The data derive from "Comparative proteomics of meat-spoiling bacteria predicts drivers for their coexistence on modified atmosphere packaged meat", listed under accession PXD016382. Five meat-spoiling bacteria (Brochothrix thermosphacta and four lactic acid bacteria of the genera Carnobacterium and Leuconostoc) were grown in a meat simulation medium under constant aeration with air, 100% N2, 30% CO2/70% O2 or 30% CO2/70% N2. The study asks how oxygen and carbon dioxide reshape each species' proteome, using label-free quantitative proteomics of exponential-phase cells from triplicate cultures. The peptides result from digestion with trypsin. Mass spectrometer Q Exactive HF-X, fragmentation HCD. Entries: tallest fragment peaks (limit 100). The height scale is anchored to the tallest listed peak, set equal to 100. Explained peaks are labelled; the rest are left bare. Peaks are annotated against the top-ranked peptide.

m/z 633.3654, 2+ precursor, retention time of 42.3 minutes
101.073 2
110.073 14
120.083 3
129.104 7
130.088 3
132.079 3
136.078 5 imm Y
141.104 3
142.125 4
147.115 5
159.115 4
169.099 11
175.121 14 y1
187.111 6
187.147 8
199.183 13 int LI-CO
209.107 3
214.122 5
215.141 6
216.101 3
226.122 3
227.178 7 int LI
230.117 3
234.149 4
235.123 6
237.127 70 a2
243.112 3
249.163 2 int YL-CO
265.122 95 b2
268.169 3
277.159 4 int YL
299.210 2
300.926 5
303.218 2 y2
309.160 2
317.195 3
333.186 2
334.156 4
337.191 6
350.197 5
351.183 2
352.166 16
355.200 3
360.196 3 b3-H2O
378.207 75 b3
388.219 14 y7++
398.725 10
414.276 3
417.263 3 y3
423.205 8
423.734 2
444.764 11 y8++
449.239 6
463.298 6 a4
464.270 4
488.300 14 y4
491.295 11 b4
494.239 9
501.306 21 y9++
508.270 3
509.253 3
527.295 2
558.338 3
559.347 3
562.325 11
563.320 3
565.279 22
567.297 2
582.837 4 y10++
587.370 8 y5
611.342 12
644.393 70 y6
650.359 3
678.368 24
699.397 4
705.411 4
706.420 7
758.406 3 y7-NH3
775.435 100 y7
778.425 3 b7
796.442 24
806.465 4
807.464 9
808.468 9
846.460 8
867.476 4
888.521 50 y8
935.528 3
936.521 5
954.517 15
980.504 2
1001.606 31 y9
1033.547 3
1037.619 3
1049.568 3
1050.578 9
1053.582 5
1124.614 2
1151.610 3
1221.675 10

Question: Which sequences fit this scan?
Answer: TYLIMGVANKR, probability 99%
Probable second peptide in the scan: DVHAAAIPAVSAPHLGSASK, charge 3, m/z 633.68; its peaks: y1 147.115 | y2 234.149 | b3 352.166 | b4 423.205 | y5 449.239 | b5 494.239 | y6 562.325 | b6 565.279 | b7 678.368 | y8 796.442 | b9 846.460 | y9 867.476 | y10 954.517 | y11 1053.582 | y12 1124.614 | y13 1221.675